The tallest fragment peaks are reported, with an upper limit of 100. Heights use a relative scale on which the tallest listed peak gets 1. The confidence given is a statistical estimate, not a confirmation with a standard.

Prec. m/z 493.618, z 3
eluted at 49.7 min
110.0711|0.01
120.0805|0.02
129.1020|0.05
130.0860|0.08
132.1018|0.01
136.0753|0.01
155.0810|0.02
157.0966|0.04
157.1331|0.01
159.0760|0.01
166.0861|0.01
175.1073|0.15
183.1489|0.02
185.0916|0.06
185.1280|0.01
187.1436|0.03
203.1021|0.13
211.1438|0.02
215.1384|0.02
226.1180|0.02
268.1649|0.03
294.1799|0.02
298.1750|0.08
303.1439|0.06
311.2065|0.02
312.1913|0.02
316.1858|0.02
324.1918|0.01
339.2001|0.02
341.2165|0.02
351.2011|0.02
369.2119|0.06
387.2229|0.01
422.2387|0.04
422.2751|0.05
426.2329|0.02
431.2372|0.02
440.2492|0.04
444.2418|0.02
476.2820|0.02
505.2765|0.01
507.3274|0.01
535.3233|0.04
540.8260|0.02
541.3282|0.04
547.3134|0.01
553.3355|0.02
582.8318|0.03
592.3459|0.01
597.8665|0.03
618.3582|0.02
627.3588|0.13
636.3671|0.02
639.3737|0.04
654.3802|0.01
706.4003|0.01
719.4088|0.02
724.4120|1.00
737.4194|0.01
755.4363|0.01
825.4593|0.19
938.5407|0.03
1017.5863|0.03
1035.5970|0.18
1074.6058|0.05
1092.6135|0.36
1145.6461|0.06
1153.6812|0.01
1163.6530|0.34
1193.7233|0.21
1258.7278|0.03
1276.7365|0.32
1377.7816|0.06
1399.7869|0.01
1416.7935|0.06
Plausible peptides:
#1 TTLAGPLTPPVKHF [high, 99%]
Modifications: none; Chemical formula: C70H111N17O18; Calculated monoisotopic mass: 1477.8293 Da; Intensity explained: 79%; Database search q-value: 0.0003; Organism: Bos taurus; Precursor neutral mass: 1477.832 Da; Order not fixed by the main ion series: P10-V11
Marked peaks: H immonium at 110.0711 | F immonium at 120.0805 | GP internal at 155.0810 | LA-CO internal at 157.1331 | y1 at 166.0861 | a2 at 175.1073 | PL-CO internal at 183.1489 | b2-H2O at 185.0916 | LA internal at 185.1280 | TL-CO internal at 187.1436 | b2 at 203.1021 | PL internal at 211.1438 | TL internal at 215.1384 | AGP internal at 226.1180 | GPL internal at 268.1649 | PPV internal at 294.1799 | b3-H2O at 298.1750 | y2 at 303.1439 | PLT internal at 312.1913 | b3 at 316.1858 | LAGP internal at 339.2001 | b4-H2O at 369.2119 | b4 at 387.2229 | PPVK internal at 422.2751 | b5-H2O at 426.2329 | y3 at 431.2372 | b5 at 444.2418 | y5 at 627.3588 | b7-H2O at 636.3671 | b7 at 654.3802 | y6 at 724.4120 | b8-H2O at 737.4194 | y7 at 825.4593 | y8 at 938.5407 | y9-H2O at 1017.5863 | y9 at 1035.5970 | y10-H2O at 1074.6058 | y10 at 1092.6135 | y11-H2O at 1145.6461 | y11 at 1163.6530 | y12-H2O at 1258.7278 | y12 at 1276.7365 | y13 at 1377.7816

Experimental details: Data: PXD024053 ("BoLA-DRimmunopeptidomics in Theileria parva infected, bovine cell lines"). Sampled organism(s): Bos taurus. Undigested sample; no protease applied.